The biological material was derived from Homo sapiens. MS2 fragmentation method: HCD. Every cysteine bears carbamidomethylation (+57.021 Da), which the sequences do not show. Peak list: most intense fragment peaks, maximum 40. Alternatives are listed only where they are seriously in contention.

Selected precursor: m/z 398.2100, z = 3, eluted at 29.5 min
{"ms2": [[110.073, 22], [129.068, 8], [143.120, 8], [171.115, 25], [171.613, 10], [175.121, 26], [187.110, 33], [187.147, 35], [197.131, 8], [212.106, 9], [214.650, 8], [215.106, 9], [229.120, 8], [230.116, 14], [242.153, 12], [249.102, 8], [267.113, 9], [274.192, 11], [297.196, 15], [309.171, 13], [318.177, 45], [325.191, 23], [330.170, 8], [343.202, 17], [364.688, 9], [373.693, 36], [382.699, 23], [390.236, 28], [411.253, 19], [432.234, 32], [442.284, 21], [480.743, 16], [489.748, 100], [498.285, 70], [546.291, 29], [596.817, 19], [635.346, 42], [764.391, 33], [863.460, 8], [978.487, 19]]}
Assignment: TIDVEHSHVR 99%
Modified residues: none
Molecular formula: C50H81N17O17
Theoretical neutral mass: 1191.5996 Da
Explained intensity: 77%
Bonds covered: 9 of 9
Protein match: Ras-related GTP-binding protein A (RRAGA, Q7L523)
Residues: 42-51
Observed mass: 1191.608 Da
Order taken from the database: none
Identified fragments:
immonium H 110.073
y1 175.121
int. DV-CO 187.110
a2 187.147
b2-H2O 197.131
int. DV 215.106
int. ID 229.120
int. EH-H2O 249.102
int. EH 267.113
y2 274.192
y5-H2O²⁺ 309.171
y5²⁺ 318.177
b3 330.170
y6-H2O²⁺ 373.693
y6²⁺ 382.699
y3 411.253
y7²⁺ 432.234
y8-H2O²⁺ 480.743
y8²⁺ 489.748
y4 498.285
y9²⁺ 546.291
parent²⁺ 596.817
y5 635.346
y6 764.391
y7 863.460
y8 978.487